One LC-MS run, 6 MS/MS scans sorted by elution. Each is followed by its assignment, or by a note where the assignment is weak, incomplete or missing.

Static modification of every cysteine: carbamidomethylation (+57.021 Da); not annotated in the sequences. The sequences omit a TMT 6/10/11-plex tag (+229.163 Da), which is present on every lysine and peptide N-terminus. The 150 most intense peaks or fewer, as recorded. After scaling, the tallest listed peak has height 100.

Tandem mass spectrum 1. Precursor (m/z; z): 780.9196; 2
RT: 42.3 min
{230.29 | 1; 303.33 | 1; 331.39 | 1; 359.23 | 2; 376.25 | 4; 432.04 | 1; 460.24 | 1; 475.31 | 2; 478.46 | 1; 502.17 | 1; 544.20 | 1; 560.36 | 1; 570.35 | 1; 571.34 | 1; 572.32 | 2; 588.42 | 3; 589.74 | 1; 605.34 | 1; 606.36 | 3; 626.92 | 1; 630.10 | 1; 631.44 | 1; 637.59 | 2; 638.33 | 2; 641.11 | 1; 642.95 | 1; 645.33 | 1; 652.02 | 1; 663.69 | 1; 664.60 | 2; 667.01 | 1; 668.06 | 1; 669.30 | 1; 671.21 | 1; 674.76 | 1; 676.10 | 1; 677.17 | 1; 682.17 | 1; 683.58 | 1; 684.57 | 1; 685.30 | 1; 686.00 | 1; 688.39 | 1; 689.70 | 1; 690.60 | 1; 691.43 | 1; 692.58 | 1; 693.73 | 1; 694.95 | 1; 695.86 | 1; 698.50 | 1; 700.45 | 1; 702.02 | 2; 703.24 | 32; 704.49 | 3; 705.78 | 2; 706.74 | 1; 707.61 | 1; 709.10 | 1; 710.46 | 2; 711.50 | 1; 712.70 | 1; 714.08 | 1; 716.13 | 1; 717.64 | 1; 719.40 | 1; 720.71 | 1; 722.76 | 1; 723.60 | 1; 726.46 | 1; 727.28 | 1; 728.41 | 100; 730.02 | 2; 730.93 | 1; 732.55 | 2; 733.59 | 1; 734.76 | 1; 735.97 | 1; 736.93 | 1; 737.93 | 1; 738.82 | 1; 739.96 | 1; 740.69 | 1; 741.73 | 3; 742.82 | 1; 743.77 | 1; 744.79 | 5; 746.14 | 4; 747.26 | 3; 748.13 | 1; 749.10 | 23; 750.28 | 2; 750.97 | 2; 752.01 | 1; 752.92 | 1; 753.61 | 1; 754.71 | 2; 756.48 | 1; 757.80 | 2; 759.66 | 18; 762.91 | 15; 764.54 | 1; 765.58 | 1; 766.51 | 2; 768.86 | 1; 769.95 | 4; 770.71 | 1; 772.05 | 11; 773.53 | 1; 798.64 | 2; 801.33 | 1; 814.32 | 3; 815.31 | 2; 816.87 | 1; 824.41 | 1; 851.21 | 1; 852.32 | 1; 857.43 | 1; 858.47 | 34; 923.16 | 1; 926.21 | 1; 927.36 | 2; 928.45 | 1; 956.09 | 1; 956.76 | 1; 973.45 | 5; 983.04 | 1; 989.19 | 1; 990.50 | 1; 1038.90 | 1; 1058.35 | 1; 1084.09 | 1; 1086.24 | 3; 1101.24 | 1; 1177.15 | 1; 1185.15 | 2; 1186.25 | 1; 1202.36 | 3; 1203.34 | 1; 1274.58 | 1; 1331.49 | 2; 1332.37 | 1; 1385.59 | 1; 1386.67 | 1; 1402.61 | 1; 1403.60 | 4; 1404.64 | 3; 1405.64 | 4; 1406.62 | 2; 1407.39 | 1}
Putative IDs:
1) ETQN[Deamidated]GYYVK [99%]
Theoretical neutral mass: 1559.8237 Da
Precursor mass error: +0.6 ppm
Matched intensity: 22%
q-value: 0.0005
Order not fixed by the main ion series: E1-Q3, G5-Y7
Assignments: y5 = 858.47; b4 = 703.24; precursor-H2O 2+ = 772.05; y6 = 973.45; y1 = 376.25; b3 = 588.42; y2 = 475.31

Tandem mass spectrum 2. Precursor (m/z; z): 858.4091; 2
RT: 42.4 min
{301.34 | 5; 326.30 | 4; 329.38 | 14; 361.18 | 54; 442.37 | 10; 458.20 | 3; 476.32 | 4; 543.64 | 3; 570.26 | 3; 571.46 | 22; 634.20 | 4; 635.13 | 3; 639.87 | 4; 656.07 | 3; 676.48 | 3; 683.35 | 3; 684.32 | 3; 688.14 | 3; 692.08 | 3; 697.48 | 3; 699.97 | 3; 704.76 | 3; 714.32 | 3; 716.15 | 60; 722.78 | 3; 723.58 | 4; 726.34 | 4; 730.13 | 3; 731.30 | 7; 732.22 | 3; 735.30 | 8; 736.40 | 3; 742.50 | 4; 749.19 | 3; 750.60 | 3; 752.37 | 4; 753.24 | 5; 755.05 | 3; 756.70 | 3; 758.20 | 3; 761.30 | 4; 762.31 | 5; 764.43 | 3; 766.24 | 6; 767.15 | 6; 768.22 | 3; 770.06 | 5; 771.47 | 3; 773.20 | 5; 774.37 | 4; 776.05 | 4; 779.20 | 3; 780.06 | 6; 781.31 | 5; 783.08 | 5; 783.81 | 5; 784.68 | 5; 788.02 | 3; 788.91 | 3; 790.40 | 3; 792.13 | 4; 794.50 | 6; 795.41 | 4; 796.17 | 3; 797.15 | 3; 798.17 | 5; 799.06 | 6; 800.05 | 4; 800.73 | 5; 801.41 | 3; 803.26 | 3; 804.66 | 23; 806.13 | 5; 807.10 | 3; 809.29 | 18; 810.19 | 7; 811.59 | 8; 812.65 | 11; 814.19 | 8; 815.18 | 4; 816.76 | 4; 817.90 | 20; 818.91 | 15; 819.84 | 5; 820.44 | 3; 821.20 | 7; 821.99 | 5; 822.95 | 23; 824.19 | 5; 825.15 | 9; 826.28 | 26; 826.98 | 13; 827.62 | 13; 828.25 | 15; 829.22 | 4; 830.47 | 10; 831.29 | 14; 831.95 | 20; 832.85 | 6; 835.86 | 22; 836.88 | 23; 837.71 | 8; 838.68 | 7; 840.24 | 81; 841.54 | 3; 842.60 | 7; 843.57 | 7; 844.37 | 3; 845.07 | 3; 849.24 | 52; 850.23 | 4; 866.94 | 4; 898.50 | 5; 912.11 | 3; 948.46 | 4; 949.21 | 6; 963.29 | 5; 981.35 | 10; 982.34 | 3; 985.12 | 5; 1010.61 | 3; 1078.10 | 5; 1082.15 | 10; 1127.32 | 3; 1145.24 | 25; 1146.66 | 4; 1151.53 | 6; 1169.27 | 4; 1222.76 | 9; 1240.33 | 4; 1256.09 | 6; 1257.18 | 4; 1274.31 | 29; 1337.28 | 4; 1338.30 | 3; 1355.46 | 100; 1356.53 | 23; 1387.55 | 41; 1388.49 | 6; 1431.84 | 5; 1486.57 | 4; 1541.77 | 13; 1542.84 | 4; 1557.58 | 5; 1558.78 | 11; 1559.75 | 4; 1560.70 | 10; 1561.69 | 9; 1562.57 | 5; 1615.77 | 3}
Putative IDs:
1) VIECSYTSADGQ[Deamidated]R [95%]
Theoretical neutral mass: 1714.8035 Da
Precursor mass error: +0.1 ppm
Matched intensity: 34%
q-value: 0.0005
Order not fixed by the main ion series: S8-A9, G11-Q12
Assignments: b10 = 1355.46; y3 = 361.18; precursor-H2O 2+ = 849.24; y12 = 1387.55; y11 = 1274.31; y10 = 1145.24; b10 isotope = 1356.53; b3 = 571.46; b1 = 329.38; b12 = 1541.77; b6 = 981.35; b2 = 442.37; b9-H2O = 1222.76; y7 = 735.30; b4 = 731.30; b8-H2O = 1151.53; y12 isotope = 1388.49; y8 = 898.50; y6 = 634.20; b12 isotope = 1542.84; y4 = 476.32; b4 isotope = 732.22; y7 isotope = 736.40; a5 = 790.40; b6 isotope = 982.34; y4-H2O = 458.20

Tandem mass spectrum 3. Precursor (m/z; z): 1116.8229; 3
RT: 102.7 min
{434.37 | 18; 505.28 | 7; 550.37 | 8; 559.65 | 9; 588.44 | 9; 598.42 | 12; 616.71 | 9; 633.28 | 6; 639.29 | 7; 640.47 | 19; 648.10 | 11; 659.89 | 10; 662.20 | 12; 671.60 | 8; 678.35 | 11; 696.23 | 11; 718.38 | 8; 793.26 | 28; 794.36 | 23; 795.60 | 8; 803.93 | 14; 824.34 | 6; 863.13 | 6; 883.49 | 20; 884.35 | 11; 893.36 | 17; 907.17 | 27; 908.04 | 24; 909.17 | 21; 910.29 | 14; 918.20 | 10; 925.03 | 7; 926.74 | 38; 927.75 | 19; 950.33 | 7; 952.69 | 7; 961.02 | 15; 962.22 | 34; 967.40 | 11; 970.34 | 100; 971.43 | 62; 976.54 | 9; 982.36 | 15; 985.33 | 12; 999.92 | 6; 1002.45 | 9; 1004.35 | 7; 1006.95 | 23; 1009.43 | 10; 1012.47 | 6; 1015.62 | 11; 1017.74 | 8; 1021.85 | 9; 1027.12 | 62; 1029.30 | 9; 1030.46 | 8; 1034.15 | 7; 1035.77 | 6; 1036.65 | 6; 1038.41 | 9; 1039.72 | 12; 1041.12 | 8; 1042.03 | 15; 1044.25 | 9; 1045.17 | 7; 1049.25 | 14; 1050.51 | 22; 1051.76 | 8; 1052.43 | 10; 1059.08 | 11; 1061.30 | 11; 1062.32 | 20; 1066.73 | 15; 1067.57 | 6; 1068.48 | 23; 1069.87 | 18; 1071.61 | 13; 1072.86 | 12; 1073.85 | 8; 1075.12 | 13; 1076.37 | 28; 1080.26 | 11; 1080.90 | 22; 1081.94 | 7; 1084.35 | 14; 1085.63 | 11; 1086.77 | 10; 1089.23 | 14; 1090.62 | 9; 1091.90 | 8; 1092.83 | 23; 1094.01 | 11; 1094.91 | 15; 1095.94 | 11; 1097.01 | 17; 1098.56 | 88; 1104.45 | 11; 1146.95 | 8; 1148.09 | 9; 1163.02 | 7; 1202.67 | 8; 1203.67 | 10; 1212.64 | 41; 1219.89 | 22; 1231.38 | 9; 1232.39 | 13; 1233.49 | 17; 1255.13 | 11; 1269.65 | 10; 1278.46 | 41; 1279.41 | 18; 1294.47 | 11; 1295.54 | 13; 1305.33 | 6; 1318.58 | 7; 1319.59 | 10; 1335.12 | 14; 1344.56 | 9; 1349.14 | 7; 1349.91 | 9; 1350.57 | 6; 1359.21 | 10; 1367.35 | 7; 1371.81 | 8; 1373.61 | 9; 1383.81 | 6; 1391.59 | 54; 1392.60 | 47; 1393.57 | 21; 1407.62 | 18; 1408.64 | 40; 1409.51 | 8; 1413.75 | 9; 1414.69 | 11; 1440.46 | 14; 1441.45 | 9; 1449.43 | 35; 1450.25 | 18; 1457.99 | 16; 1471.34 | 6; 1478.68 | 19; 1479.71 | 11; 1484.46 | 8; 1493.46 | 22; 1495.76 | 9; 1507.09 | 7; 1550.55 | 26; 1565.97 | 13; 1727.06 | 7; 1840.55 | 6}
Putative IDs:
1) TSM[Oxidation]ICAGGDGVISSCNGDSGGPLN[Deamidated]CQASDGR as its M+2 isotope [25%]
2) TSM[Oxidation]ICAGGDGVISSCNGDSGGPLNCQASDGR as its M+3 isotope [20%]
3) TSM[Oxidation]ICAGGDGVISSCN[Deamidated]GDSGGPLNCQASDGR as its M+2 isotope [10%]
4) TSM[Oxidation]ICAGGDGVISSCNGDSGGPLNCQ[Deamidated]ASDGR as its M+2 isotope [5%]
The extra dalton could be deamidation or an isotope peak.
Assignments for the leading candidate: y19 2+ = 970.34; y20 2+ = 1027.12; y28 2+ = 1391.59; y18 2+ = 926.74; y21 2+ = 1076.37; y7 = 793.26; y25 2+ or b23 2+ = 1219.89; y17 2+ = 883.49; b12 = 1407.62; y4 = 434.37; y27 2+ = 1335.12; y12 = 1232.39; y26 2+ = 1255.13; b4 = 678.35; b11 = 1294.47; y13 = 1319.59; y11 2+ = 588.44; y5 = 505.28; y9-NH3 = 1004.35; y6 = 633.28

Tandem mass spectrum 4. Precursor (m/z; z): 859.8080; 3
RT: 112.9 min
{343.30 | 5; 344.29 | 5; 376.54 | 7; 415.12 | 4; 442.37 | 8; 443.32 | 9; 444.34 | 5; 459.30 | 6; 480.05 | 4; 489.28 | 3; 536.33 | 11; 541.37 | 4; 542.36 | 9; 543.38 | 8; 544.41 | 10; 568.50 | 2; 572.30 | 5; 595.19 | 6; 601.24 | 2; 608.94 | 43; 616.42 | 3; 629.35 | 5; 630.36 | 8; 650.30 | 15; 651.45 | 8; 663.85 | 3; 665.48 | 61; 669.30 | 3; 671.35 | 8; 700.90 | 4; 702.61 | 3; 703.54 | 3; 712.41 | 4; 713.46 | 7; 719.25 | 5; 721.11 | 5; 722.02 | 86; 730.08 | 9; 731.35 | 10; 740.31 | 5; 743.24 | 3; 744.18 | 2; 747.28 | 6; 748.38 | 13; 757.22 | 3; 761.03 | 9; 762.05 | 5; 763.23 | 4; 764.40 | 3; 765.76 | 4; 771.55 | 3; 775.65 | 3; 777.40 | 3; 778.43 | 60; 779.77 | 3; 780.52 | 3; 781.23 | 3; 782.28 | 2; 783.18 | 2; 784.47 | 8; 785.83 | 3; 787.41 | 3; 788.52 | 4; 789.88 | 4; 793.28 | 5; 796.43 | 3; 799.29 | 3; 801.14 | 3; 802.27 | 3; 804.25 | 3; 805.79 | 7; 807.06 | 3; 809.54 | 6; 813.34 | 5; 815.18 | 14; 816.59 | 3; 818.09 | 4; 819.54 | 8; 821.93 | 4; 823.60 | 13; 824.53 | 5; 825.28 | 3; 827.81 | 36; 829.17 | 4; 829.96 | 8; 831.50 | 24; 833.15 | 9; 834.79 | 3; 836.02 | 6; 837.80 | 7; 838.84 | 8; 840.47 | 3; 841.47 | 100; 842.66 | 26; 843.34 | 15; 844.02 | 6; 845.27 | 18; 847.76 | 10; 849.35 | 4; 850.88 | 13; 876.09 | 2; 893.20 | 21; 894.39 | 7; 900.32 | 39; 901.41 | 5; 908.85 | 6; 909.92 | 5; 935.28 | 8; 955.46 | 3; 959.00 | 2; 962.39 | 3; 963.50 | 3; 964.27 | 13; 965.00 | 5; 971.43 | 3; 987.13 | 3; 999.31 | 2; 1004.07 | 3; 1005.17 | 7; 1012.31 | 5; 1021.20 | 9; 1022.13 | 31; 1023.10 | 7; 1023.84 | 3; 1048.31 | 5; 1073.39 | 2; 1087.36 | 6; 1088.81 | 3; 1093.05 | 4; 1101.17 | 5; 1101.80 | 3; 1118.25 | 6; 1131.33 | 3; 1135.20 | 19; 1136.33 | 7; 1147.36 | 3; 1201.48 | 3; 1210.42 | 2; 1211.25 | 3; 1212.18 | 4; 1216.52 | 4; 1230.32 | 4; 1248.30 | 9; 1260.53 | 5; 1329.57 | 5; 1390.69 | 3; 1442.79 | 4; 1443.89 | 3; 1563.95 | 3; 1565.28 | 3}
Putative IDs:
1) KLEEEQ[Deamidated]IILEDQNCK [98%]
Theoretical neutral mass: 2576.3976 Da
Precursor mass error: +1.8 ppm
Matched intensity: 35%
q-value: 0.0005
Order not fixed by the main ion series: K1-E5, L9-E10, C14-K15
Assignments: b8 2+ = 722.02; b7 2+ = 665.48; y4 or b9 2+ = 778.43; b6 2+ = 608.94; b11 2+ = 900.32; y5 = 893.20; y7 = 1135.20; b10 2+ = 843.34; y3 = 650.30; b12 2+ = 964.27; y2 = 536.33; b5 2+ = 544.41; b13 2+ = 1021.20; y8 = 1248.30; y5 isotope = 894.39; y7 isotope = 1136.33; b7 = 1329.57; b8 = 1442.79; b6 = 1216.52; b8 isotope = 1443.89

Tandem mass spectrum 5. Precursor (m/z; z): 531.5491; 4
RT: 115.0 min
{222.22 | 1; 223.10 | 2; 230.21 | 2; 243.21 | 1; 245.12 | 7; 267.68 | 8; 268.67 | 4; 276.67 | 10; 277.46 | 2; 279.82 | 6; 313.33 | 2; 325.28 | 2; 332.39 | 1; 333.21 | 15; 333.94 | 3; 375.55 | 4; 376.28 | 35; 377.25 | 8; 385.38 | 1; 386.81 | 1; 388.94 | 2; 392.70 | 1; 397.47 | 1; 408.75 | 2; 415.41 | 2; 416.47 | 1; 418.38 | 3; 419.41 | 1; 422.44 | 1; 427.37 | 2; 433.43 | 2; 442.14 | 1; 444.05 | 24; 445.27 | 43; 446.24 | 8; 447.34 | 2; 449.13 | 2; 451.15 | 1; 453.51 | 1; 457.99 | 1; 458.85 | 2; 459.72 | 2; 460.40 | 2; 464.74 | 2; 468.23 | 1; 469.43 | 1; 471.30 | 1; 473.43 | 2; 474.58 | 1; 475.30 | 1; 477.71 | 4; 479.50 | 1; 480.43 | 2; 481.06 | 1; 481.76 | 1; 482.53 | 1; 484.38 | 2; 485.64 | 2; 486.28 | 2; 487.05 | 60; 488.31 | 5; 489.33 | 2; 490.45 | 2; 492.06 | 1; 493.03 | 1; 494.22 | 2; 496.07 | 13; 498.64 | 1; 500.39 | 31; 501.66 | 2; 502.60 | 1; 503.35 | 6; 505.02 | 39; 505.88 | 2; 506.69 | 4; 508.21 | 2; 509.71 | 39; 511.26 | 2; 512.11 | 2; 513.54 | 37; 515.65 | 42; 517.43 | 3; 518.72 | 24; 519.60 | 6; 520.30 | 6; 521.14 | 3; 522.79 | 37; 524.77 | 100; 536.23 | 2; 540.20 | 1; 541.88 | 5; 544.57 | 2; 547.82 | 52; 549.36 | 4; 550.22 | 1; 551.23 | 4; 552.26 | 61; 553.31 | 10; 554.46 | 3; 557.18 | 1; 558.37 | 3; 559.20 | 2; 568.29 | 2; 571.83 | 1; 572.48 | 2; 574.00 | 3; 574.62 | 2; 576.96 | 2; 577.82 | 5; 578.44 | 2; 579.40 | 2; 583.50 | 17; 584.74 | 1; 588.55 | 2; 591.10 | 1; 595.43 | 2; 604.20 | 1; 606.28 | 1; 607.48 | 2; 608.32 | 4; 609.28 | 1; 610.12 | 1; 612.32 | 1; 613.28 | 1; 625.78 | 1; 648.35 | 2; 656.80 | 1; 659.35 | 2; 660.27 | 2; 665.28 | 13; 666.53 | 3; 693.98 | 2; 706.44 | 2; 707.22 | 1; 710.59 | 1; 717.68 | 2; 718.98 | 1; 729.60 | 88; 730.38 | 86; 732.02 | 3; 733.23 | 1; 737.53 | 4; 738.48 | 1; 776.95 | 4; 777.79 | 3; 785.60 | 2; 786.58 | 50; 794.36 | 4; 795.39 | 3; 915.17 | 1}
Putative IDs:
1) SQNDLLTITLEECK as its M+1 isotope [40%]
Assignments: b11 2+ = 729.60; b2 = 445.27; y6 2+ = 505.02; y1 = 376.28; y3 2+ = 333.21; y3 = 665.28; y1 isotope = 377.25; b2 isotope = 446.24; y4 = 794.36; y4 isotope = 795.39

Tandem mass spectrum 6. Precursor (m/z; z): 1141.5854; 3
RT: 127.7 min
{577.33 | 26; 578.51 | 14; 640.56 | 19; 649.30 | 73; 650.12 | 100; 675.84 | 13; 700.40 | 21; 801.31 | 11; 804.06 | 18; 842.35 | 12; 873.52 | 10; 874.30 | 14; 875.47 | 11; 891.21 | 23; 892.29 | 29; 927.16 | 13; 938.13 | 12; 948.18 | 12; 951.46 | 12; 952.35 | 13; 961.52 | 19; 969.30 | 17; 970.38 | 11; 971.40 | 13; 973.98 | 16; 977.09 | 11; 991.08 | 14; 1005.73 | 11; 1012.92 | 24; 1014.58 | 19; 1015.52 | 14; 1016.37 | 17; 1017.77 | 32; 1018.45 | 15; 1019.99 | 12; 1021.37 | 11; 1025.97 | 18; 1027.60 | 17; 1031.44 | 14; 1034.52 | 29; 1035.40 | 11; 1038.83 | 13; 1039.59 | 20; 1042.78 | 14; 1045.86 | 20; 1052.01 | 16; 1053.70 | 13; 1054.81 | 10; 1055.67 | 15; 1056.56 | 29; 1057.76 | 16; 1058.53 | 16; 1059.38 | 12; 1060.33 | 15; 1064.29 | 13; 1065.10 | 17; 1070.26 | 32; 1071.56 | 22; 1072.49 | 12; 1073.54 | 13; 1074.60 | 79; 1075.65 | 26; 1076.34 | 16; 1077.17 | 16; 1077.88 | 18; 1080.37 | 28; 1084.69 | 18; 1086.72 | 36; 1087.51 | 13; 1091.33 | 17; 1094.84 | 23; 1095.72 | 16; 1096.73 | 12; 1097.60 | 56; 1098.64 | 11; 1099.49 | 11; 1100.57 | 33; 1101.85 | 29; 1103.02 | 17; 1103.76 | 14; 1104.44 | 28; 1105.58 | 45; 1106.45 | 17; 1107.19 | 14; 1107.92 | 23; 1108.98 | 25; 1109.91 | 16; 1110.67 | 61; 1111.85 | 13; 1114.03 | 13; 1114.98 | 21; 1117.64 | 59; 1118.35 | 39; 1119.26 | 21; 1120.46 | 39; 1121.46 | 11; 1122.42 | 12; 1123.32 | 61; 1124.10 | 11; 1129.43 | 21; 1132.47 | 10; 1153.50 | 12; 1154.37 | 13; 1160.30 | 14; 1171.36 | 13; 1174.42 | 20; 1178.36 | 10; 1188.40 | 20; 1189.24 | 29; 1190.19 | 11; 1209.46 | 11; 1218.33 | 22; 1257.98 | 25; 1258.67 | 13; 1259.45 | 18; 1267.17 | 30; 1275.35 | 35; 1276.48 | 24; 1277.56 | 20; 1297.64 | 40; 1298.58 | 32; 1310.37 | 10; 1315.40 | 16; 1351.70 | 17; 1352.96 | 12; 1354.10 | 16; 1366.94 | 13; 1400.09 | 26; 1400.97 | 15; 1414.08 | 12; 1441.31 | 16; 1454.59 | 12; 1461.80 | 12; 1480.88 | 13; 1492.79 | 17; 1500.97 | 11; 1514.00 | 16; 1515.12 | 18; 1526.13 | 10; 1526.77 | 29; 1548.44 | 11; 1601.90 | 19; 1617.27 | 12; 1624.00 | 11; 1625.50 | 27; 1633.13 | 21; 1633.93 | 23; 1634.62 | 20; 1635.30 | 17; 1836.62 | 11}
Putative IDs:
1) MQNNSSPSISPNTSFTSDGSPSPLGGIKR as its M+1 isotope [40%]
2) MQNNSSPSISPN[Deamidated]TSFTSDGSPSPLGGIKR [15%]
The extra dalton could be deamidation or an isotope peak.
Assignments for the leading candidate: y11 2+ = 649.30; y20 2+ = 1117.64; y11 = 1297.64; b23 2+ or b10 = 1275.35; y11 isotope = 1298.58; y8 = 1056.56; b6 = 891.21; b9 = 1188.40; y8 isotope = 1057.76; y15 2+ or b6-NH3 = 874.30; y9 = 1153.50

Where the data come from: Sampled organism(s): Homo sapiens. The sample: run type: fraction series; material: hiPSC-derived pancreatic endocrine cells and adult pancreatic islets (mixed in TMT pool); extract: basic pH reversed-phase peptide fraction. The digesting enzyme was trypsin. Acquired on Orbitrap Fusion with CID. Fragment m/z values are accurate only to about 0.5.